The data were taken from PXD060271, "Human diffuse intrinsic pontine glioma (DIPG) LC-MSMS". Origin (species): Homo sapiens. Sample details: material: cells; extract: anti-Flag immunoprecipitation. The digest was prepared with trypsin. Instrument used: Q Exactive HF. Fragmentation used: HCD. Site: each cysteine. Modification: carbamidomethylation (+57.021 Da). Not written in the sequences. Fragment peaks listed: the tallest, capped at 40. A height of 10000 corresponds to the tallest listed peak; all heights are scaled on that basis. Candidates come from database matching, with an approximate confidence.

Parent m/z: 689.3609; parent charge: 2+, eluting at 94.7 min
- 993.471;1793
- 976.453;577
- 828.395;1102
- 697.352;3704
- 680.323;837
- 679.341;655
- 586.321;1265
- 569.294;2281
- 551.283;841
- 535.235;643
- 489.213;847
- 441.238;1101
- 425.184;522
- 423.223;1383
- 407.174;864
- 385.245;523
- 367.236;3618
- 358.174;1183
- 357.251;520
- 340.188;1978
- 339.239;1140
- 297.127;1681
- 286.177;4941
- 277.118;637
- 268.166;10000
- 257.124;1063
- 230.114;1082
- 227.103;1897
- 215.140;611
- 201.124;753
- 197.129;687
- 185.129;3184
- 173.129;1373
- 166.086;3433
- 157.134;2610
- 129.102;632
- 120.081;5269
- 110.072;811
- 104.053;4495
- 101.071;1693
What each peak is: {"166.086": "y1", "297.127": "y2", "425.184": "y3", "993.471": "y8", "185.129": "b2", "286.177": "b3", "385.245": "b4", "407.174": "y3-H2O", "535.235": "y4-H2O", "976.453": "y8-NH3", "268.166": "b3-H2O", "367.236": "b4-H2O", "157.134": "a2", "357.251": "a4", "173.129": "internal-TV-CO", "197.129": "internal-VP", "201.124": "internal-TV", "215.140": "internal-LT", "227.103": "internal-PE", "230.114": "internal-TQ", "257.124": "internal-QQ", "340.188": "internal-PEL", "358.174": "internal-TQQ", "441.238": "internal-PELT", "489.213": "internal-TQQM", "569.294": "internal-PELTQ", "697.352": "internal-PELTQQ", "101.071": "Imm-Q", "104.053": "Imm-M", "120.081": "Imm-F"}
Likeliest peptide: ALTVPELTQQMF [confident]
Formula: C62H100N14O19S; Theoretical neutral mass: 1376.7010 Da; Mass error: +4.5 ppm; Matched intensity: 87%; Cleavages seen: 6 of 11; Peptide ends: one end was not made by the enzyme